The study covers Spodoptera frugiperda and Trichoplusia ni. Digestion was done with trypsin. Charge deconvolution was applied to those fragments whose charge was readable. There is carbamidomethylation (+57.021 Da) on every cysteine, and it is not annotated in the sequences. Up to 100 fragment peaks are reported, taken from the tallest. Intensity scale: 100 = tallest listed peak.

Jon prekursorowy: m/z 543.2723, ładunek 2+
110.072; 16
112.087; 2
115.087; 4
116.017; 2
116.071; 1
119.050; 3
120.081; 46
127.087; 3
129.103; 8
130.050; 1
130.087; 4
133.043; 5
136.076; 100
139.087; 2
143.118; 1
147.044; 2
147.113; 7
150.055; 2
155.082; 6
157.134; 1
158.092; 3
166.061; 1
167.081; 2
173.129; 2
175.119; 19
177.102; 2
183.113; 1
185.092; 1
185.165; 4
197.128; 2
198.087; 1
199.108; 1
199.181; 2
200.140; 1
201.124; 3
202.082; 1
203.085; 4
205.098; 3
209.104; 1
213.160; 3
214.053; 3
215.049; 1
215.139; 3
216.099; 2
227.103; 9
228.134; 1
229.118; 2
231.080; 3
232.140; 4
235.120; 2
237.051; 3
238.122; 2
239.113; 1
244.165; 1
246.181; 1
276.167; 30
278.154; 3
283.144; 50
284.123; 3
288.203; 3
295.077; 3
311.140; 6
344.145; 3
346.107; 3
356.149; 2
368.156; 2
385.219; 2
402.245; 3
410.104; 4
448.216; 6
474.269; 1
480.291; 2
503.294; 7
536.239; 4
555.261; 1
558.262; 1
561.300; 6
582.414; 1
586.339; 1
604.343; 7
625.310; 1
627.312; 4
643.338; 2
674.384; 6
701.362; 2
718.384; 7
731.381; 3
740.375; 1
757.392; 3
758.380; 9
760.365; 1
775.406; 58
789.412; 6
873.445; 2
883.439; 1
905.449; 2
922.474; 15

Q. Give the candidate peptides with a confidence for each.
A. YFGNTTNLR, probability 99%

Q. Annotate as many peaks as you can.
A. 175.119: y1, 288.203: y2, 402.245: y3, 503.294: y4, 604.343: y5, 718.384: y6, 775.406: y7, 922.474: y8, 311.140: b2, 368.156: b3, 158.092: y1-NH3, 385.219: y3-NH3, 701.362: y6-NH3, 757.392: y7-H2O, 758.380: y7-NH3, 905.449: y8-NH3, 283.144: a2, 177.102: int. FG-CO, 198.087: int. NT-H2O, 200.140: int. NL-CO, 205.098: int. FG, 216.099: int. NT, 228.134: int. NL, 112.087: immonium R-NH3, 120.081: immonium F, 136.076: immonium Y

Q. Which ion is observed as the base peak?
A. Assignment for m/z 136.076: immonium Y, i.e. the immonium ion of tyrosine.

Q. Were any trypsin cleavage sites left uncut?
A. No missed sites.

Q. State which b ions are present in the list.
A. b2 and b3.

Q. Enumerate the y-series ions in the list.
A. y1, y2, y3, y4, y5, y6, y7 and y8.